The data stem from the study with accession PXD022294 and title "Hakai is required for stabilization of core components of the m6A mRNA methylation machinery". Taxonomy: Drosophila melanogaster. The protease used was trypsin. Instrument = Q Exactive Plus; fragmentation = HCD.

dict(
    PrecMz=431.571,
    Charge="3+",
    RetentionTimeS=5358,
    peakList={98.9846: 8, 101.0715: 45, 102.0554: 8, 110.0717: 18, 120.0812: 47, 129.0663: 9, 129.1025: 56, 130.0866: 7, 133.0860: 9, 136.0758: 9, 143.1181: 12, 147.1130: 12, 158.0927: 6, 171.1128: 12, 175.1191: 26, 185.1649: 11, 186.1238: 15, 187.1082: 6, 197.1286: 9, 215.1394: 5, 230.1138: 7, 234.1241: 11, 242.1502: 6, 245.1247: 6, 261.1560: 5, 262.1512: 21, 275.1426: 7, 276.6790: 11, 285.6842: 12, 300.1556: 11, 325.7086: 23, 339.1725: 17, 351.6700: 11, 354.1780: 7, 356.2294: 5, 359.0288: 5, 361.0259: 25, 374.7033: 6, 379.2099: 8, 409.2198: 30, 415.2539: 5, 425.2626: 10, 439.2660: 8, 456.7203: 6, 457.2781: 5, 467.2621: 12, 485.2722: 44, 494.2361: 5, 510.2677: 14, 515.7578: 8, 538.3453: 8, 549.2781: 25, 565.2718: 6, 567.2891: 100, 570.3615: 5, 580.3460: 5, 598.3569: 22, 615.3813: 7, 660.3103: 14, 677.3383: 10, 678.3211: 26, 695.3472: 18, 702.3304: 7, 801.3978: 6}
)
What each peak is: 101.0715 = immonium Q, 102.0554 = immonium E, 120.0812 = immonium F, 143.1181 = int. GL-CO, 158.0927 = y1-NH3, 171.1128 = int. GL, 175.1191 = y1, 186.1238 = b2, 242.1502 = int. IQ, 245.1247 = y2-NH3, 262.1512 = y2, 275.1426 = y5-H2O^2, 300.1556 = int. GLE, 339.1725 = y6-H2O^2, 356.2294 = b4, 409.2198 = y3, 457.2781 = a5, 467.2621 = b5-H2O, 485.2722 = b5, 510.2677 = y4, 549.2781 = y5-H2O, 567.2891 = y5, 570.3615 = a6, 580.3460 = b6-H2O, 598.3569 = b6, 677.3383 = y6-H2O, 678.3211 = y6-NH3, 695.3472 = y6
Peptide call: GKGLEIQGTFSR (very high)
Modified residues: none
Monoisotopic mass: 1291.6884 Da
Matched intensity: 60%
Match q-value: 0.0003
Protein's organism: Drosophila melanogaster
Measured neutral mass: 1291.691 Da
Order taken from the database: G1-K2, G3-L4